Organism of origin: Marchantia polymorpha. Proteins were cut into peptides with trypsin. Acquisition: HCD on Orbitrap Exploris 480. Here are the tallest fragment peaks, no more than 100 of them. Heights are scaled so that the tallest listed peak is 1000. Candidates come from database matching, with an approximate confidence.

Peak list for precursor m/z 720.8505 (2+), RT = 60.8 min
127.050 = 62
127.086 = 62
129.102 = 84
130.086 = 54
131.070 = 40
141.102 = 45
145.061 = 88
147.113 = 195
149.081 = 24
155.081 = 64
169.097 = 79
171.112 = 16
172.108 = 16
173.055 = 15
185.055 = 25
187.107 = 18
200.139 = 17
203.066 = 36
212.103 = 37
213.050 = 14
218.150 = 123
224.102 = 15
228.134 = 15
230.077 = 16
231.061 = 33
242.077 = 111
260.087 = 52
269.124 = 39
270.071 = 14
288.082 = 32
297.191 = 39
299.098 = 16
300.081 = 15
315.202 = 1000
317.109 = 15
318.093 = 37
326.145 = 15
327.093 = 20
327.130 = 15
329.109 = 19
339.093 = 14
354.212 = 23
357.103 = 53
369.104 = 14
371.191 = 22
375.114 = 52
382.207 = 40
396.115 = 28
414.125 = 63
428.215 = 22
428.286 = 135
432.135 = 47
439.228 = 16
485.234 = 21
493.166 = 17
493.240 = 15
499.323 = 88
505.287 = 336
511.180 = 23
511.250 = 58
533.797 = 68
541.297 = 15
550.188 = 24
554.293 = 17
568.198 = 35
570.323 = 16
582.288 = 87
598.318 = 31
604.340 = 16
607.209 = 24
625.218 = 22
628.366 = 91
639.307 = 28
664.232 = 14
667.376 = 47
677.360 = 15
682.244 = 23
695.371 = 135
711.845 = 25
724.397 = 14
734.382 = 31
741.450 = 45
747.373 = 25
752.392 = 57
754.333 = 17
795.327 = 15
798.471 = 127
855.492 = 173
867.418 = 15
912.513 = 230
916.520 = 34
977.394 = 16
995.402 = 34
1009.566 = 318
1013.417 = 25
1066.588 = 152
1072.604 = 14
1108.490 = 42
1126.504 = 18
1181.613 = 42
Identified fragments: y1 +K (147.113), y2 +A (218.150), y3 +P (315.202), y4 +L (428.286), y5 +A (499.323), y6 +E (628.366), y7 +L (741.450), y8 +G (798.471), y9 +G (855.492), y10 +G (912.513), y11 +P (1009.566), y11^2 (505.287), y12 +G (1066.588), y12^2 (533.797), y13 +D (1181.613), b2 +GS (145.061), b3 +D (260.087), b4 +D (375.114), b5 +G (432.135), b12 (1013.417), b13 +L (1126.504), y1-H2O (129.102), y1-NH3 (130.086), y2-H2O (200.139), y3-H2O (297.191), b2-H2O (127.050), b3-H2O (242.077), b4-H2O (357.103), b5-H2O (414.125), b6-H2O (511.180), b7-H2O (568.198), b8-H2O (625.218), b9-H2O (682.244), b10-H2O (795.327), b12-H2O (995.402), b13-H2O (1108.490), precursor-H2O^2 (711.845), internal-GP-CO (127.086), internal-PA-CO (141.102), internal-GP (155.081), internal-PA (169.097), internal-DG (173.055), internal-SD-H2O (185.055), internal-SD (203.066), internal-GPG (212.103), internal-GGL (228.134), internal-DD (231.061), internal-GPGG (269.124), internal-DDG (288.082), internal-SDD-H2O (300.081), internal-SDD (318.093), internal-DGPG (327.130), internal-GLEA (371.191), internal-PGGGL (382.207), internal-PGGGLE (511.250)
Sequence: GSDDGPGGGLEALPAK
Probability: 0.99
Mods: none
Formula: C60H97N17O24
Calculated mass: 1439.6892 Da
Error: -1.9 ppm
Matched intensity: 81%
Measured neutral mass: 1439.686 Da
Probable second peptide in the scan: VAPTGVAQIGATTVR (2+), giving b2 (171.112), y6 (604.340), b8 (724.397), y9 (916.520), y11 (1072.604)